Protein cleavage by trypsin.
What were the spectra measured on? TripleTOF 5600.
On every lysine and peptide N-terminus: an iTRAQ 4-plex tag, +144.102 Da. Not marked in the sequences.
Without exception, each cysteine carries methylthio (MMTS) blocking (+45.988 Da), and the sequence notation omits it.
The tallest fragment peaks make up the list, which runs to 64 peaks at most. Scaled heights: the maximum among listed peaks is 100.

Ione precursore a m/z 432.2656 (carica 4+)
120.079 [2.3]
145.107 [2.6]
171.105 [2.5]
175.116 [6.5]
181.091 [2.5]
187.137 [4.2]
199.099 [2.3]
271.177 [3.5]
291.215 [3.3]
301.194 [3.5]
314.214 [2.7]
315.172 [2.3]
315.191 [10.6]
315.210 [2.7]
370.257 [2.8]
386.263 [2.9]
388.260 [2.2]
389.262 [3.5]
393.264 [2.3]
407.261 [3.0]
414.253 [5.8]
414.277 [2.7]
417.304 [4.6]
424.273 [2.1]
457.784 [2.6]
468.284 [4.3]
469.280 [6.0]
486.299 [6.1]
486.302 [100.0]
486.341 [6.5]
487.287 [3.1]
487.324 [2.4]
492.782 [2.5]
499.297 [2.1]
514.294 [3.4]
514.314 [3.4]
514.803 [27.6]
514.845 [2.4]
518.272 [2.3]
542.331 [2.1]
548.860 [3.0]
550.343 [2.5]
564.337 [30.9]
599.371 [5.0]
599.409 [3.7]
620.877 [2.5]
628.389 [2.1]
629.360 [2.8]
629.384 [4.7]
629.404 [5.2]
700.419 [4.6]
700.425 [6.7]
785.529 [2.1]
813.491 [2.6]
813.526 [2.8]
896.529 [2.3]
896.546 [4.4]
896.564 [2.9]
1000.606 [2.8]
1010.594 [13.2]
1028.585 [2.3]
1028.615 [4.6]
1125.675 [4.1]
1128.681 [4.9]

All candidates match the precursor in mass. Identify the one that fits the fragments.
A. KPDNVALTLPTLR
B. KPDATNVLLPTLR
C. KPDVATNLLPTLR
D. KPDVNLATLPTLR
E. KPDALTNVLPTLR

E, peptide KPDALTNVLPTLR. Ion types: b and y; matched: 10 for A, 8 for B, 7 for C, 8 for D and 13 for E.

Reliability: almost certain
Marked peaks: 486.302 = y4 | 564.337 = b8++ | 514.803 = b7++ | 1010.594 = b7-H2O | 315.191 = b3++ | 700.425 = b4 | 175.116 = y1 | 469.280 = y4-NH3 | 629.384 = b3 | 417.304 = b1 | 896.546 = b6-H2O | 468.284 = y4-H2O | 271.177 = y2-NH3 | 407.261 = b5++ | 1000.606 = a7 | 457.784 = b6++ | 813.491 = b5 | 620.877 = b9++ | 896.529 = y8-NH3 | 1028.585 = b7